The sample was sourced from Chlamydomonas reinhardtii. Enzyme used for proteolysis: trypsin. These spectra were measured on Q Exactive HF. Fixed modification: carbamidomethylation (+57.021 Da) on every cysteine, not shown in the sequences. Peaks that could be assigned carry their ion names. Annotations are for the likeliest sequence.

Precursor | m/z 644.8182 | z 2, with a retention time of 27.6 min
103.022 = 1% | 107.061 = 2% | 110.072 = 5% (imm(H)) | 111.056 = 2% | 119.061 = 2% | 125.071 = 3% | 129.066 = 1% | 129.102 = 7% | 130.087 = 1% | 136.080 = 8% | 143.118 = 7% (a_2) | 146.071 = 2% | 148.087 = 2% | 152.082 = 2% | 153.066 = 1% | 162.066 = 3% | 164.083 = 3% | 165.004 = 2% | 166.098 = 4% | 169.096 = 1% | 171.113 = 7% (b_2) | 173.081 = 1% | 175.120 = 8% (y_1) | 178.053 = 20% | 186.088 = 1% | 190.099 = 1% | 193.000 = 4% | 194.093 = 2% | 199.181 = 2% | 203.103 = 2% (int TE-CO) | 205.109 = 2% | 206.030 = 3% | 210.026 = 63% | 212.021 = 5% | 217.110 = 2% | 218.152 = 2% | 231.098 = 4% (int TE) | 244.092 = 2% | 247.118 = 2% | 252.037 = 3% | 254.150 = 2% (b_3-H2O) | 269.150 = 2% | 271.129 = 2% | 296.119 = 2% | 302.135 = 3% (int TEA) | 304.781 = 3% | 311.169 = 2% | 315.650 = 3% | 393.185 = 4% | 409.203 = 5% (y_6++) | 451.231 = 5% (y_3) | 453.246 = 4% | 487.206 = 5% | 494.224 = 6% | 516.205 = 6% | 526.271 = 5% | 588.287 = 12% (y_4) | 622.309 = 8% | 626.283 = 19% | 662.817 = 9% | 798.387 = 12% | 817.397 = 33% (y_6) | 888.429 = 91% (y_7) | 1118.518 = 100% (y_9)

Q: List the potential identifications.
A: AVTEATQHFER (prob. 99%)